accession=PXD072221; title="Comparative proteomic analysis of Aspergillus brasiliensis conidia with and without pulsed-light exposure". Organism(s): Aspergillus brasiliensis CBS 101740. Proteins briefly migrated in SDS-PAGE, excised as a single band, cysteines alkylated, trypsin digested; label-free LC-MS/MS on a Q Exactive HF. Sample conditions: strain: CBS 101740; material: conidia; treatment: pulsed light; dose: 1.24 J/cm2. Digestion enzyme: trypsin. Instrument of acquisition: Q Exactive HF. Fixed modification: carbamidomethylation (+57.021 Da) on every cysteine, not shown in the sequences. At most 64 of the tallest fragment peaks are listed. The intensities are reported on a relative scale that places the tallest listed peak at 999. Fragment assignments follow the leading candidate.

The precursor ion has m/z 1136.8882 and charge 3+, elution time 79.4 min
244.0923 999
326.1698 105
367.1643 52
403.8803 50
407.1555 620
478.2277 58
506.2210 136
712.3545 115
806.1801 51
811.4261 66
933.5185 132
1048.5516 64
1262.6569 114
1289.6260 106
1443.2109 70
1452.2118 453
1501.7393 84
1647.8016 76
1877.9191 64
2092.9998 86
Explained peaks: 933.52 y8, 1048.55 y9, 1262.66 y11, 1647.80 y15, 1877.92 y17, 2093.00 y19, 1289.63 y24^2, 1452.21 y27^2, 1501.74 y28^2, 244.09 b2, 407.16 b3, 506.22 b4, 1443.21 y27-H2O^2, 478.23 a4, 326.17 internal VPE
First choice: DQYVPEVSALDVSQTESGQLDVDSETKDLLK
Chance of being right: 90%
Modified residues: none; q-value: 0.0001; Order not shown by the fragments: D1-Q2, P5-V7, S8-V12, S13-Q14, T15-E16, S17-L20, D21-V22, S24-K31